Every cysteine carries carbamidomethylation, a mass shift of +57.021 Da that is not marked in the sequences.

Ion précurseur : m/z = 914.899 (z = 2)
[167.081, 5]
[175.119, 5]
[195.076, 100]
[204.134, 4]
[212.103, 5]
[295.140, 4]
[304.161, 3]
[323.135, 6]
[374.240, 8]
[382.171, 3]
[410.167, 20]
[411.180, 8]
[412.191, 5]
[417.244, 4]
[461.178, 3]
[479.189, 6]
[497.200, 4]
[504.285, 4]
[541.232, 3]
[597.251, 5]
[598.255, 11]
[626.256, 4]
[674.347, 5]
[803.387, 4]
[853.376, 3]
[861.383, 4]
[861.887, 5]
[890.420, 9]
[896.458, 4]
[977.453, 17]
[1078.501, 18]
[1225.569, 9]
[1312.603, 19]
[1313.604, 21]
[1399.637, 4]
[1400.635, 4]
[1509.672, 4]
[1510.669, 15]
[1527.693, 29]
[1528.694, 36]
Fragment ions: [(175.119, "y1"), (304.161, "y2"), (417.244, "y3"), (674.347, "y5"), (803.387, "y6"), (890.420, "y7"), (977.453, "y8"), (1078.501, "y9"), (1225.569, "y10"), (1312.603, "y11"), (1399.637, "y12"), (1527.693, "y13"), (1509.672, "y13-H2O"), (1510.669, "y13-NH3"), (1313.604, "y11 isotope"), (1400.635, "y12 isotope"), (1528.694, "y13 isotope")]
Sequences that fit:
#1 (ac)-QMQSSFTSSEQELER (prob. 0.90)
Modified residues: acetylation on the N-terminus | Formula: C74H117N21O31S | Backbone bonds with an ion: 12 of 14 | Protein match: Kinectin (KTN1, Q86UP2) | Residues: 1177-1191 | Organism: Homo sapiens | Residues the ladder does not order: Q1-M2, Q11-E12

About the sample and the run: Source organism: Homo sapiens. Sample details: run type: fraction series; strain: MHCC97H; material: cells; health: hepatocellular carcinoma; method: Q Exactive, data-dependent LC-MS/MS; fraction: fraction 17. Acquired with HCD fragmentation.